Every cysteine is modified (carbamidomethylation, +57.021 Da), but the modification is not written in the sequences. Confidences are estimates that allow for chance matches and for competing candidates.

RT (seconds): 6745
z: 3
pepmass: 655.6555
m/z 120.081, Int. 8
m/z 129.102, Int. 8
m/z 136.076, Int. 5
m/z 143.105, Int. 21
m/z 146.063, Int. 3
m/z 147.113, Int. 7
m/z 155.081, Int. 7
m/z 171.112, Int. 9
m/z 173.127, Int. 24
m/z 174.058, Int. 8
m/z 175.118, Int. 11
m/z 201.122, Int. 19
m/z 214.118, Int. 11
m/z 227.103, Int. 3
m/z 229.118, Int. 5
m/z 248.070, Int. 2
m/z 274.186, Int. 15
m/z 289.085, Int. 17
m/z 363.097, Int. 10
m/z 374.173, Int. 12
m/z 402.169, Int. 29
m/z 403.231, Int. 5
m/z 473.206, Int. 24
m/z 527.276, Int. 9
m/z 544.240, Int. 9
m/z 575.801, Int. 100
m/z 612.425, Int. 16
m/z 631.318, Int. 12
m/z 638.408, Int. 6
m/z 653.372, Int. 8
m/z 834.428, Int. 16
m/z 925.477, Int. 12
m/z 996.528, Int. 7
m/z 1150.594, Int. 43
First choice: (+42.01)-MDLAAAAEPGAGSQHLEVR
Assignment confidence: 99%
Calculated monoisotopic mass: 1963.9422 Da
Precursor mass error: +1.3 ppm
From protein: DNA replication licensing factor MCM6 (MCM6, Q14566)
Residues: 1-19
Taxon: Homo sapiens
Measured neutral mass: 1963.945 Da
Marked peaks:
* 175.118 = y1 +R
* 274.186 = y2 +V
* 403.231 = y3 +E
* 653.372 = y5 +HL
* 925.477 = y8 +GSQ
* 996.528 = y9 +A
* 527.276 = y10++ +G
* 1150.594 = y11 +P
* 575.801 = y11++
* 174.058 = b1 +(+42.01)-M
* 289.085 = b2 +D
* 402.169 = b3 +L
* 473.206 = b4 +A
* 544.240 = b5 +A
* 631.318 = y12-H2O++
* 146.063 = a1
* 374.173 = a3
* 155.081 = internal PG
* 201.122 = internal DL-CO
* 214.118 = internal AAA
* 227.103 = internal EP
* 229.118 = internal DL

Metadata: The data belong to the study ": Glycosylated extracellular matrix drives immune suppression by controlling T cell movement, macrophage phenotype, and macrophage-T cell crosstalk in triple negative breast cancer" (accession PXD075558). The biological material was derived from Homo sapiens. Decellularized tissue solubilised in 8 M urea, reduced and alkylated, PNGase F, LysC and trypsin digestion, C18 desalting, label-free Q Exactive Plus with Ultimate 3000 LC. The sample was digested using trypsin.